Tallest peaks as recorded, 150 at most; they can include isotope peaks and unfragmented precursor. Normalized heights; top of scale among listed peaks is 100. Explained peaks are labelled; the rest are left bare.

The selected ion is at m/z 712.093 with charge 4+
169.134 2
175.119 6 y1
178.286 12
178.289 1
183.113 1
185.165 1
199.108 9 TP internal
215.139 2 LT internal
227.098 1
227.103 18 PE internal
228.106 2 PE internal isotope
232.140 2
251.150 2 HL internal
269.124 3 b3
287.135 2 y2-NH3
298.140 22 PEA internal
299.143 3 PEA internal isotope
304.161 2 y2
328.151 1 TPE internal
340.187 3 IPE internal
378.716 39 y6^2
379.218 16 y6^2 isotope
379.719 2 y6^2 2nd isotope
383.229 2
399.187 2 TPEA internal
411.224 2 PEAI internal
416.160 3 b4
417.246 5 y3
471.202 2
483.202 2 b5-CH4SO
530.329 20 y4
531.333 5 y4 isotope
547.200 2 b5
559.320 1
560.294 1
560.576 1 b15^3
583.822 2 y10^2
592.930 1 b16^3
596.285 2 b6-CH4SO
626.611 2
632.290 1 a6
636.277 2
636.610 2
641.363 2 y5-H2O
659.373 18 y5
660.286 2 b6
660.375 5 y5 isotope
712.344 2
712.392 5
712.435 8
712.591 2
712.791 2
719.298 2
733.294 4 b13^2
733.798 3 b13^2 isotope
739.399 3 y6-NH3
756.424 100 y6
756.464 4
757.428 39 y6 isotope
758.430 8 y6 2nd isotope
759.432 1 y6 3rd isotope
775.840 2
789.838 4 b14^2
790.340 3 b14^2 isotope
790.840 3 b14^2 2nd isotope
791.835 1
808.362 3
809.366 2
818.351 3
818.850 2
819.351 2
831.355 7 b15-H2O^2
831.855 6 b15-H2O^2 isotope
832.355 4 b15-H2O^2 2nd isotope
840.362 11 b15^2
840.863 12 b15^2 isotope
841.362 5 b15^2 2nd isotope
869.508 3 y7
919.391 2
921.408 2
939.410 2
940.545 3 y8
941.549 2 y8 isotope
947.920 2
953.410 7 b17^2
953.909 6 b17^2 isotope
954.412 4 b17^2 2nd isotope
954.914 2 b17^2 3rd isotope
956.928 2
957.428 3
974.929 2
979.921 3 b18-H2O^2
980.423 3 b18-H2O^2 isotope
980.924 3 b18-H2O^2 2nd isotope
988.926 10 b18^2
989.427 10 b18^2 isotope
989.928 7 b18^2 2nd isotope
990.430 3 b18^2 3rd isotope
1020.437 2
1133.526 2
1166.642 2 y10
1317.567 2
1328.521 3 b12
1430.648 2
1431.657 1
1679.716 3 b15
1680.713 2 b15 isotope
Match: GPNM(+15.99)MIDEDTHAHLTPEAIPELLER
Probability: 90%
Other candidates: GPNMM(+15.99)IDEDTHAHLTPEAIPELLER, 5%
The site of the modification is ambiguous.
Modifications: oxidation on M4; Formula: C121H193N33O42S2; Intensity explained: 83%; Bonds covered: 17 of 24; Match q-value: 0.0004; Protein match: NADH-quinone oxidoreductase subunit E (nuoE, P0AFD1); Location: 140-164; Taxon: Escherichia coli; Neutral mass: 2844.343 Da; Stretches of unproven order: G1-N3, D7-A12

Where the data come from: Sample organism: Escherichia coli. Recorded for this sample: run type: fraction series; strain: K12; material: affinity pull-down eluate from cell lysate; genotype: SPA-tagged nusG; treatment: anti-FLAG pull-down, bait NusG; extract: sulfo-SDA crosslinked tryptic peptides, peptide size exclusion fraction; fraction: SEC fraction 06. The digest was prepared with trypsin. Recorded on Orbitrap Fusion Lumos.